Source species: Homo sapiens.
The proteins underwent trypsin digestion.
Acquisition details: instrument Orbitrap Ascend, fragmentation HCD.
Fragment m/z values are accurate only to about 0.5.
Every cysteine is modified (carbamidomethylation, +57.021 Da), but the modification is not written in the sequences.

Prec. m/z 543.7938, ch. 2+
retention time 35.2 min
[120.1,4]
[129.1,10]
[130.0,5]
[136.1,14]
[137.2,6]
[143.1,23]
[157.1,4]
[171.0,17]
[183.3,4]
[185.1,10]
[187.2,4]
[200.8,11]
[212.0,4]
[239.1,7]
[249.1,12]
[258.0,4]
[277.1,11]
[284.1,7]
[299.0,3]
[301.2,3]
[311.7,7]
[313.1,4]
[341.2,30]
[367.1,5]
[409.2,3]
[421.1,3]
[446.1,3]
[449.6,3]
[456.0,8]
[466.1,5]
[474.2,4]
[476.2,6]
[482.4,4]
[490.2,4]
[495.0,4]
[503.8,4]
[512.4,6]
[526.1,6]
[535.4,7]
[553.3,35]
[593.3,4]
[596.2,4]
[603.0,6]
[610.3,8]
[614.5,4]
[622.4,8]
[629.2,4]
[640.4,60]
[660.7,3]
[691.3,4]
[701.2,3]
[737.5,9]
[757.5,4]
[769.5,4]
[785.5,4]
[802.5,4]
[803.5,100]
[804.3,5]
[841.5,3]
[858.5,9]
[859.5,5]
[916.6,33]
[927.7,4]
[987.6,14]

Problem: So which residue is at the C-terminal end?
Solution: Arginine, written R.

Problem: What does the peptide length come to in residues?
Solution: 10 residues.

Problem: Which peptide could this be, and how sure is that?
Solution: VAIYSPDGVR(+10), probability 99%

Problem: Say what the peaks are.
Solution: 803.5 = y(7) or b(8) | 640.4 = y(6) | 553.3 = y(5) | 916.6 = y(8) | 341.2 = y(3) | 143.1 = a(2) | 171.0 = b(2) | 987.6 = y(9) | 136.1 = imm Y | 277.1 = y(5)++ | 185.1 = y(1) | 622.4 = y(6)-H2O | 456.0 = y(4)

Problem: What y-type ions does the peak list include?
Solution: y1, y3, y4, y5, y6, y8 and y9.

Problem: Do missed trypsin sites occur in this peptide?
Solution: There are none.